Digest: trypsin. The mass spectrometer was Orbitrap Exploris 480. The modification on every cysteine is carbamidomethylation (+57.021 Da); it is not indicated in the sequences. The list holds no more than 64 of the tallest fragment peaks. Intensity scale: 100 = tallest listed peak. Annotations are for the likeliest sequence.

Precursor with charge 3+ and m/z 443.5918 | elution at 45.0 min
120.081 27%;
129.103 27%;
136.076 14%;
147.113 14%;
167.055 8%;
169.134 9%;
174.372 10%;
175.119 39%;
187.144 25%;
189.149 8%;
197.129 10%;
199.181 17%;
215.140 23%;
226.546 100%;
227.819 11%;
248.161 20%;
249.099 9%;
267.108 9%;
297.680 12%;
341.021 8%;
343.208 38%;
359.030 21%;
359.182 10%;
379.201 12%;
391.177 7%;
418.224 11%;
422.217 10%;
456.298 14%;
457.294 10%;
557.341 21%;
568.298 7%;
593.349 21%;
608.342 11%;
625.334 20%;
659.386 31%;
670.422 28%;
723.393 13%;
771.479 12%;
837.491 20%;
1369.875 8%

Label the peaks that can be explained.
147.113 y1 +K, 248.161 y2 +T, 379.201 y3 +M, 608.342 y10++, 625.334 b5, 837.491 b7 +LV, 129.103 y1-H2O, 175.119 b3-H2O++

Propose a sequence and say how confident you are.
#1 LPREELVIMTK (prob. 99%)

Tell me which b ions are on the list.
b5 and b7.

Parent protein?
Oxidoreductase (DAEQUDRAFT_729965, A0A165N9B0, Daedalea quercina), residues 85 to 95; it is shared, with other genes numbering 1.

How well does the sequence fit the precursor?
Since the calculated m/z is 443.5917, the error works out to +0.2 ppm.